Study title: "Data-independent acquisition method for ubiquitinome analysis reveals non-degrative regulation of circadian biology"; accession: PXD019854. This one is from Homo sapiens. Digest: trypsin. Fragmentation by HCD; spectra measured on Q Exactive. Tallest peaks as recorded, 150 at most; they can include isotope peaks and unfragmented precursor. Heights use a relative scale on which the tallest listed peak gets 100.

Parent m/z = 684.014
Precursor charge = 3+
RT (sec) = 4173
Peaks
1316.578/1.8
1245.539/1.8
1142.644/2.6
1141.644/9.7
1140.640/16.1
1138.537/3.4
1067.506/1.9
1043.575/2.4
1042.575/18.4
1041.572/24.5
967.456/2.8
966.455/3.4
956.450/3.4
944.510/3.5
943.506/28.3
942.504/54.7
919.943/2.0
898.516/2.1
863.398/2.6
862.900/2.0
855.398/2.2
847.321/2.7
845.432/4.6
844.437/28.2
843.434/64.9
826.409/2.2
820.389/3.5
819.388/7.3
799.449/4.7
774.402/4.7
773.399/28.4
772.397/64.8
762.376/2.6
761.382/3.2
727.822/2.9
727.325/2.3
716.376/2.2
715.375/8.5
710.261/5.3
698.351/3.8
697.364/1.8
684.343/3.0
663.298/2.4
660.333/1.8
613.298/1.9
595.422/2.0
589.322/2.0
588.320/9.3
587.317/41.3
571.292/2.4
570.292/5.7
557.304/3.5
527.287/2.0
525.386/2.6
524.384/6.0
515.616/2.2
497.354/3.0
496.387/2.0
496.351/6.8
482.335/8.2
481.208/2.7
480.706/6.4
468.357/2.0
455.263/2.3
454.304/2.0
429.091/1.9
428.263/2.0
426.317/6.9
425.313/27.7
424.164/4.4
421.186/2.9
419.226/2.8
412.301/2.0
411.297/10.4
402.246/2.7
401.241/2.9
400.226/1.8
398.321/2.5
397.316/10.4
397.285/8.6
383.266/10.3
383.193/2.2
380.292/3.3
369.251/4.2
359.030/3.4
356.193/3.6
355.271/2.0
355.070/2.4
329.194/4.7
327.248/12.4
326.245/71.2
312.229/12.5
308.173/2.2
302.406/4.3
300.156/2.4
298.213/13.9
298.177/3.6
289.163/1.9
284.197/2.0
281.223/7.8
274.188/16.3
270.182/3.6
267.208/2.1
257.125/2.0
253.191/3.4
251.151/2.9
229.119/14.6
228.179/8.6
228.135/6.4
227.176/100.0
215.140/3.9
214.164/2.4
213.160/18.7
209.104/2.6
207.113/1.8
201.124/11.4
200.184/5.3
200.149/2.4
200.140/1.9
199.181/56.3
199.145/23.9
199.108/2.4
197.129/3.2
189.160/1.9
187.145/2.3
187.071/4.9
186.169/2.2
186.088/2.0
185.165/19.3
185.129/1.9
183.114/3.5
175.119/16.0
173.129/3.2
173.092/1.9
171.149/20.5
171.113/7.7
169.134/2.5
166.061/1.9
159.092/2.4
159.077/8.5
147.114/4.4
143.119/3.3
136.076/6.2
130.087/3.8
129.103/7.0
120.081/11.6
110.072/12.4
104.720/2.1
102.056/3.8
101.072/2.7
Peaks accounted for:
326.25	b3
185.17	a2
213.16	b2
110.07	Imm-H
327.25	b3 iso1
129.10	y1-H2O
480.71	y7++
710.26	y5
147.11	y1
424.16	y6++
102.06	Imm-E
130.09	y1-NH3
727.82	y12++ iso1
421.19	y3
481.21	y7++ iso1
847.32	y6
863.40	y15++ iso1
214.16	b2 iso1
727.33	y12++
186.17	a2 iso1
862.90	y15++
613.30	y16+++
1316.58	y11
1245.54	y10
Possible identities:
1) VLLTGLHAVADIHC(cam)ENC(cam)K (fairly high)
Elemental formula: C87H144N26O27S2
Calculated monoisotopic mass: 2049.0136 Da
Intensity explained: 15%
Cleavages seen: 10 of 17
Source protein: Protein yippee-like 3 (YPEL3, P61236)
Residues: 66-83
Observed mass: 2049.020 Da
Order taken from the database: V1-L2, T4-L6, V9-D11, C14-E15, N16-C17
Further peaks fit a co-eluting peptide: LIVVVAGQPSEVR, charge 2, m/z 683.91; its peaks: y1 175.12, b2 227.18, y2 274.19, b4 425.31, b5 524.38, y5 587.32, b6 595.42, y6 715.38, y7 772.40, y8 843.43, y9 942.50, y10 1041.57, y11 1140.64